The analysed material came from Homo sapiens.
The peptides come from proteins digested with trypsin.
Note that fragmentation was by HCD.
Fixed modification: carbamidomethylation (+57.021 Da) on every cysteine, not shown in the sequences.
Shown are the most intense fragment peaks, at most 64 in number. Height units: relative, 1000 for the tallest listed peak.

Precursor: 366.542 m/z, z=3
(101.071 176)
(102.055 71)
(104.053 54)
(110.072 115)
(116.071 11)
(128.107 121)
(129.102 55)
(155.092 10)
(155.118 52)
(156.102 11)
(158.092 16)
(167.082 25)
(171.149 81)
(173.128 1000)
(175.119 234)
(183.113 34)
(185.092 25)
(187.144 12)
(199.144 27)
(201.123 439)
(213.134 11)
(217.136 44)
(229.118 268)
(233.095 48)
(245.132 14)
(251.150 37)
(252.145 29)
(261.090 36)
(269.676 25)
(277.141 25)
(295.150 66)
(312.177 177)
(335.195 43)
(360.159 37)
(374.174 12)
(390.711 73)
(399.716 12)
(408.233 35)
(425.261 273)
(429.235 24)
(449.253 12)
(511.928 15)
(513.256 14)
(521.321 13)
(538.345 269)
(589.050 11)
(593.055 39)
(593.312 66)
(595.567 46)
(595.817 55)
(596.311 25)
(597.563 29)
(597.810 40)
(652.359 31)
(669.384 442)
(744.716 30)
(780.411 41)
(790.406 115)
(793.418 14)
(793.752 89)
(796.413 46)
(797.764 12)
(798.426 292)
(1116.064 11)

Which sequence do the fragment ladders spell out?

The precursor ion at m/z 366.542 carries charge 3+, so its neutral mass is 1096.604 Da.

The y series is read from the C-terminus and starts from water plus a proton (19.018):
y1 175.119: +156.101 = R
y2 312.177: +137.058 = H
y3 425.261: +113.084 = L/I
y4 538.345: +113.084 = L/I
y5 669.384: +131.039 = M
y6 798.426: +129.042 = E
Step from the final y ion to the whole peptide (MH+): 299.19 = a gap that this step does not resolve

b ions, from the N-terminus, starting at a proton (1.007):
b2 201.123: +200.116 = a gap, perhaps L/I + S, or T + V
b4 429.235: +228.112 = a gap, perhaps D + L/I, or E + V, or M + P

From b 201.123, y 798.426 and the neutral mass: 99.07 = V

Together the steps give <gap 200.116>VEMLLHR, with each open stretch written as its mass. Read L as L or I.

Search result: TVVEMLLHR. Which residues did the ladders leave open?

The gap of 200.116 is TV, calculated 200.116.
Peptide mass: 1096.606 Da (calculated).

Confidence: 0.99
Annotated peaks:
102.055,E immonium
104.053,M immonium
110.072,H immonium
158.092,y(1)-NH3+
171.149,int(VV-CO)
173.128,a(2)+
175.119,y(1)+
183.113,b(2)-H2O+
199.144,int(VV)
201.123,b(2)+
213.134,y(3)++
217.136,int(ML-CO)
229.118,int(VE)
233.095,int(EM-CO)
245.132,int(ML)
251.150,int(LH)
261.090,int(EM)
269.676,y(4)++
295.150,y(2)-NH3+
312.177,y(2)+
335.195,y(5)++
360.159,int(VEM)
374.174,int(EML)
390.711,y(6)-H2O++
399.716,y(6)++
408.233,y(3)-NH3+
425.261,y(3)+
429.235,b(4)+
449.253,y(7)++
521.321,y(4)-NH3+
538.345,y(4)+
652.359,y(5)-NH3+
669.384,y(5)+
780.411,y(6)-H2O+
798.426,y(6)+